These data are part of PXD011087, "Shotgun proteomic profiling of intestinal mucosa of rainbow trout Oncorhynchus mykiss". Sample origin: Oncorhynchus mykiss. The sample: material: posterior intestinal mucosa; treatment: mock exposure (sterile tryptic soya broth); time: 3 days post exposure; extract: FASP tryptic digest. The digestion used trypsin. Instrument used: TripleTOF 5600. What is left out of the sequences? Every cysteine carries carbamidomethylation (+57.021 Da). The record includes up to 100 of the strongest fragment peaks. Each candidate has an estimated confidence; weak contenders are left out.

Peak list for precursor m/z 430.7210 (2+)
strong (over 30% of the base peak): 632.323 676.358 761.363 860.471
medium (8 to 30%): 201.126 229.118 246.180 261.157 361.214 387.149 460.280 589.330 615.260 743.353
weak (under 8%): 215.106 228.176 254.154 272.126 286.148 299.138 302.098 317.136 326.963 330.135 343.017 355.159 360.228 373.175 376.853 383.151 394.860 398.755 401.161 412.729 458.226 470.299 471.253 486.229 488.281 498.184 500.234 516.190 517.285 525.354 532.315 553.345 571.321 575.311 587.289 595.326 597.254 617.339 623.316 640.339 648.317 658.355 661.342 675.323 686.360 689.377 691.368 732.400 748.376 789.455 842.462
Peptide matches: {"VEGDVDVK": "99%"}
Elemental formula: C36H61N9O15
Precursor mass error: -1.5 ppm
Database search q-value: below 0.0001
Source protein: Neuroblast differentiation-associated protein AHNAK (A0A8C7TLL2)
Order taken from the database: V7-K8
Fragment annotation: a2 at 201.126, b2 at 229.118, y2 at 246.180, GDV internal at 272.126, EGD internal at 302.098, y3 at 361.214, b4-H2O at 383.151, GDVD internal at 387.149, b4 at 401.161, y4 at 460.280, b5 at 500.234, y5 at 575.311, b6-H2O at 597.254, b6 at 615.260, y6 at 632.323, y7-H2O at 743.353, y7 at 761.363